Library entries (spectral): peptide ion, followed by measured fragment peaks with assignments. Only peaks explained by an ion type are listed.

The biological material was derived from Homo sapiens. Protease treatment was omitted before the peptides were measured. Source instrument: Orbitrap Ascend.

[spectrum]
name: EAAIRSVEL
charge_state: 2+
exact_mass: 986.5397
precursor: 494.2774
m/z, Rel. Int., Ion
132.1020, 28, y1
173.0922, 10, a2
187.1080, 3, internal-SV
243.1342, 36, y2-H2O
367.1985, 3, b4-H2O
428.7293, 5, b8++
472.2518, 9, internal-RSVE
485.2711, 14, precursor-H2O++
523.2990, 12, b5-H2O
585.3373, 6, y5-H2O
603.3466, 21, y5
610.3317, 18, b6-H2O
699.4148, 10, a7
709.3996, 59, b7-H2O
716.4317, 16, y6
727.4115, 15, b7
787.4680, 40, y7
838.4405, 100, b8-H2O
856.4496, 35, b8
858.5001, 6, y8
Match confidence: 0.99